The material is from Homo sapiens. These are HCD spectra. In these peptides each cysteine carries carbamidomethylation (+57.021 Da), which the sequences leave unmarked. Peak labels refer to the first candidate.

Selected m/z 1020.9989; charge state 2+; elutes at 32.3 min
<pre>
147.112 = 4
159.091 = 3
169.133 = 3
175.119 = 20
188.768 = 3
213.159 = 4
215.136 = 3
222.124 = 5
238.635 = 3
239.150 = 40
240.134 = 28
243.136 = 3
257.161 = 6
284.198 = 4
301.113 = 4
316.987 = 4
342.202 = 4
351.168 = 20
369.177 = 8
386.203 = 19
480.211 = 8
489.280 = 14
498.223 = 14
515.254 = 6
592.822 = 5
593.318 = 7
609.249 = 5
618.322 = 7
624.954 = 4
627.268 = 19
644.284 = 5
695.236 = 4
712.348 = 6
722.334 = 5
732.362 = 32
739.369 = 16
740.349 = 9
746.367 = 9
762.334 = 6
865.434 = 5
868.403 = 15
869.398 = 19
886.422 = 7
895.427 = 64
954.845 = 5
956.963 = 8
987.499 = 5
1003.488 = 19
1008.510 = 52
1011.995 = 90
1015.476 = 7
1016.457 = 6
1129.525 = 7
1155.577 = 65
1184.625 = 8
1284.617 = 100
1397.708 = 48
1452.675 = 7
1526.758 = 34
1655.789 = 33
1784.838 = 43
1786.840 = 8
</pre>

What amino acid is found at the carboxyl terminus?
Arginine [R].

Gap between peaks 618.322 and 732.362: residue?
Observed difference: 114.040. Matching residue: asparagine (N). Residue mass: 114.043.

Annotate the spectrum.
- y10, 1284.62
- precursor-H2O++, 1012.00
- y9, 1155.58
- y7, 895.43
- y8, 1008.51
- y11, 1397.71
- y14, 1784.84
- b2-H2O, 239.15
- y12, 1526.76
- y13, 1655.79
- y6, 732.36
- b2-NH3, 240.13
- y1, 175.12
- b3, 386.20
- b5-NH3, 627.27
- b7-NH3, 869.40
- b6-H2O, 739.37
- b7-H2O, 868.40
- y4, 489.28
- b4-NH3, 498.22
- b6-NH3, 740.35
- b3-NH3, 369.18
- y15++, 956.96
- b9-NH3, 1129.53
- y5, 618.32
- b8-H2O, 1015.48
- b7, 886.42
- b8-NH3, 1016.46
- b2, 257.16
- b11++, 712.35
- b4, 515.25
- b5, 644.28
- internal-EI, 243.14

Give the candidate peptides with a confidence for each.
QKEEEIEFLYNENTVR
Match confidence: almost certain, 99%

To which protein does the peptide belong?
Isoleucine--tRNA ligase, cytoplasmic (IARS1, P41252), residues 671 to 686.

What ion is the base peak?
m/z 1284.617 is due to y10, that is, the last 10 residues (EFLYNENTVR), charge 1+.